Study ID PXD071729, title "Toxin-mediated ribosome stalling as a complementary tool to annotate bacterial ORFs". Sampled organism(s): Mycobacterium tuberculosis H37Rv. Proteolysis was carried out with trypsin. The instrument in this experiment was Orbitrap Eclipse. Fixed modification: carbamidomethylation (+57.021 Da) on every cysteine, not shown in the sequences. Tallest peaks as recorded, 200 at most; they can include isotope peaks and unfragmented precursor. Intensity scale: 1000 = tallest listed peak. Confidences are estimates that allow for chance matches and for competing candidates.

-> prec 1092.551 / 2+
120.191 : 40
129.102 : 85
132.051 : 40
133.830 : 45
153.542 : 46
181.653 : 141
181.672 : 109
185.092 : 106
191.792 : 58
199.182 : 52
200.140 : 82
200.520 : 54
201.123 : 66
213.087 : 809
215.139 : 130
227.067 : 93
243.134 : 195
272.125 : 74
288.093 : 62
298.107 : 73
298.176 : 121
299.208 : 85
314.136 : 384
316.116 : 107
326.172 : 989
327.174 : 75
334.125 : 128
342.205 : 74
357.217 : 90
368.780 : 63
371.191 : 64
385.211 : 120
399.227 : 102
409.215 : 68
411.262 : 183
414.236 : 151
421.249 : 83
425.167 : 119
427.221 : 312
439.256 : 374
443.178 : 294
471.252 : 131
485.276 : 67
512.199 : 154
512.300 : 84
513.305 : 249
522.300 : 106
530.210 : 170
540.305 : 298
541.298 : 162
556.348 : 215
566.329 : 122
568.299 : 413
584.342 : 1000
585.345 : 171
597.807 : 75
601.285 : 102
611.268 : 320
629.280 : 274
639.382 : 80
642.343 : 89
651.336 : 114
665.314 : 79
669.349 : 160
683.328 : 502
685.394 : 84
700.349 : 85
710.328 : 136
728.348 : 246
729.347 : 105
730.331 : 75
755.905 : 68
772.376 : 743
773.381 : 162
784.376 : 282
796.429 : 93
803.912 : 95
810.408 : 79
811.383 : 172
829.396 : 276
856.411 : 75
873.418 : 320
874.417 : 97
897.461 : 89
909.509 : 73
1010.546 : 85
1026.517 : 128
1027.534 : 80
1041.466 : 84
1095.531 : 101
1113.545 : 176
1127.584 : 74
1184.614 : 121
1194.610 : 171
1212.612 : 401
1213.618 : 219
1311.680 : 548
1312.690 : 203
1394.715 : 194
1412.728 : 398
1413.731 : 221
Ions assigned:
200.14 → b2
272.13 → int VDG
298.18 → int VTP
299.21 → b3
314.14 → int PDT
316.12 → y3-H2O
326.17 → int IPD
327.17 → int IPD 13C
334.13 → y3
342.21 → int DLL
385.21 → int VDGI
414.24 → b4
427.22 → int IPDT
439.26 → int PDLL
443.18 → int PDTE
471.25 → b5
530.21 → int PDTES
556.35 → a6
566.33 → b6-H2O
568.30 → int PDLLE
584.34 → b6
585.35 → b6 13C
597.81 → b12-H2O++
629.28 → int PDTESV
683.33 → int PDLLED
772.38 → y7
773.38 → y7 13C
873.42 → y8
874.42 → y8 13C
897.46 → b9
1026.52 → b10
1095.53 → b11-H2O
1113.55 → b11
1184.61 → a12
1194.61 → b12-H2O
1212.61 → b12
1213.62 → b12 13C
1311.68 → b13
1312.69 → b13 13C
1394.72 → b14-H2O
1412.73 → b14
1413.73 → b14 13C
Best hit: AKVDGIPDTESVVTPDLLEDA (confident, 99%)
Elemental formula: C94H154N22O37 | Theoretical neutral mass: 2183.0845 Da | Intensity explained: 60% | From protein: Probable cell division protein WhiA (whiA, P9WF45) | Position in protein: 307-327 | Measured neutral mass: 2183.087 Da | Stretches of unproven order: A1-K2, P7-T9, P15-L18, E19-A21